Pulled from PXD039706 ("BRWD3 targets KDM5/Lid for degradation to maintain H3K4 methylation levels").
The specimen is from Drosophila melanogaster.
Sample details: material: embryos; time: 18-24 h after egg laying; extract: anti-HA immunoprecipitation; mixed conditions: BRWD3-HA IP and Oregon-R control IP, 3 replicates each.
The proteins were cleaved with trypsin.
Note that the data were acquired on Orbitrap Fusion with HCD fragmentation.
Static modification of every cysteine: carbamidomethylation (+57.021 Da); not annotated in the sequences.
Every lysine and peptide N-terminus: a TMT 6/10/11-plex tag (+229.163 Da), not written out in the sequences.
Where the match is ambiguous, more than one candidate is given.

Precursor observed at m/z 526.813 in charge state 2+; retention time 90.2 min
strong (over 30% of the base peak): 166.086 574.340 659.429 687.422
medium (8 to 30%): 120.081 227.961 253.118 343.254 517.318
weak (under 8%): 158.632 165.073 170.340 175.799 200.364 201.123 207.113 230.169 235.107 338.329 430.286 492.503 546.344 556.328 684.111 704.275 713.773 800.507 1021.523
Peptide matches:
#1 LSSGILSF (almost certain, 99%)
Molecular formula: C46[13C]4H82N9[15N]O14 | Explained intensity: 83% | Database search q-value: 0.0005 | Source protein: Enhancer of mRNA-decapping protein 4 homolog (Ge-1, Q9VKK1) | Taxon: Drosophila melanogaster | Specificity: one end was not made by the enzyme | Stretches of unproven order: none
Fragment ions:
  120.08 immonium F
  166.09 y(1)
  201.12 internal-LS
  230.17 whole tag
  235.11 y(2)-18
  253.12 y(2)
  343.25 b(1)
  430.29 b(2)
  517.32 b(3)
  546.34 a(4)
  556.33 b(4)-18
  574.34 b(4)
  659.43 a(5)
  687.42 b(5)
  800.51 b(6)